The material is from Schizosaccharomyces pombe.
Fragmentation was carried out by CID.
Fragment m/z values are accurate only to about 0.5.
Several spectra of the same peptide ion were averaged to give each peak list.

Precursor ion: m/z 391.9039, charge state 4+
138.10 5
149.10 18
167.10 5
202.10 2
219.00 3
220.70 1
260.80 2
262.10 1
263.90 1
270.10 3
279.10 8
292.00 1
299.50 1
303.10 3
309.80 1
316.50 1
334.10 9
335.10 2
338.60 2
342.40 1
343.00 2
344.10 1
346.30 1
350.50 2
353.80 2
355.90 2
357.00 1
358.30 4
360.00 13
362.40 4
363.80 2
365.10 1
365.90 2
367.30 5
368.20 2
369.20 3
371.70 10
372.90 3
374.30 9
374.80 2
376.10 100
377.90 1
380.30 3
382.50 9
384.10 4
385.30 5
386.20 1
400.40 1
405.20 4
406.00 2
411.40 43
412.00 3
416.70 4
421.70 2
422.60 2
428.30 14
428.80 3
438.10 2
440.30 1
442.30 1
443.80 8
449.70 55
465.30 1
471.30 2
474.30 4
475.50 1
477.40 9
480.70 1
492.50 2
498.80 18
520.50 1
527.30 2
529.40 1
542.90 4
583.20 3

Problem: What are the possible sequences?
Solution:
1. AM[Oxidation]DM[Oxidation]HDM[Oxidation]SASHQR: 0.99

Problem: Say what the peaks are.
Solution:
m/z 449.70: y(11)^3
m/z 411.40: y(10)^3
m/z 498.80: y(12)^3
m/z 334.10: b(3)
m/z 367.30: b(6)^2
m/z 416.70: y(7)^2
m/z 542.90: y(9)^2
m/z 474.30: y(8)^2
m/z 219.00: b(2)
m/z 303.10: y(2)

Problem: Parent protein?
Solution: Serine O-succinyltransferase (cys2, Q10341), residues 352 to 364.

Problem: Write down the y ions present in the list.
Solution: y2, y7, y8, y9, y10, y11 and y12.